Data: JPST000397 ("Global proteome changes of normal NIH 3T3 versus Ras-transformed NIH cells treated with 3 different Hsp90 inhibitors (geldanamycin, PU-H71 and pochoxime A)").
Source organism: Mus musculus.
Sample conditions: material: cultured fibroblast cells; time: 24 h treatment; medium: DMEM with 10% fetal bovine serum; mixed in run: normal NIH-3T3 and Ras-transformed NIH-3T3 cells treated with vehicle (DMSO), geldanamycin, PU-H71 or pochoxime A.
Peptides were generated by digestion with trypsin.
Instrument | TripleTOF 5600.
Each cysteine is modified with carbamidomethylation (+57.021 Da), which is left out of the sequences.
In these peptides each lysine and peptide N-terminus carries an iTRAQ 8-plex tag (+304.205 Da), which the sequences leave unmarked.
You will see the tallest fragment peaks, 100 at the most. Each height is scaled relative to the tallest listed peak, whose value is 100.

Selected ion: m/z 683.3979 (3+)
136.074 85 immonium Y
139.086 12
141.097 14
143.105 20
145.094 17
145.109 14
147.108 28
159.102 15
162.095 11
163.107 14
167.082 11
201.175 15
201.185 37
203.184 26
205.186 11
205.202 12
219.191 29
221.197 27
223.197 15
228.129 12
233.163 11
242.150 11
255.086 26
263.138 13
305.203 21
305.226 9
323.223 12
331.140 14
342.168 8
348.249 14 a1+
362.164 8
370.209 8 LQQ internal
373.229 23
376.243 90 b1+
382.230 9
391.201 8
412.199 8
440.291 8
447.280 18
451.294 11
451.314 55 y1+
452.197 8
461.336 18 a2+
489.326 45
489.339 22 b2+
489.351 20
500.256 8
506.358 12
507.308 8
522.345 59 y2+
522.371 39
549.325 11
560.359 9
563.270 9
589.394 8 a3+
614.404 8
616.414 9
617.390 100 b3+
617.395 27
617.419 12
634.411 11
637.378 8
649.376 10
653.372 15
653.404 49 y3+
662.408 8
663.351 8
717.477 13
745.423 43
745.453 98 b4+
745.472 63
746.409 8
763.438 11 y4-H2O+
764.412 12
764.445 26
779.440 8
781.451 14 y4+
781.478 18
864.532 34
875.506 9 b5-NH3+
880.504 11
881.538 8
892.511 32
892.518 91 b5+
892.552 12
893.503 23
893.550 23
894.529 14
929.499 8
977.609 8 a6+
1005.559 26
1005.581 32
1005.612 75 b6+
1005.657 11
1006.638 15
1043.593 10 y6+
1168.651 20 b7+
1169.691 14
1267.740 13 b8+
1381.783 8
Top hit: ALQQFLYVQMAK (confident, 99%)
Chemical formula: C81[13C]14H154N22[15N]2O23S; Precursor mass error: -1.5 ppm; Bond coverage: 11 of 11; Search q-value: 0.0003; Protein: Transcription elongation factor SPT6 (Supt6h, Q62383); Location: 716-727; Taxon: Mus musculus; Stretches of unproven order: none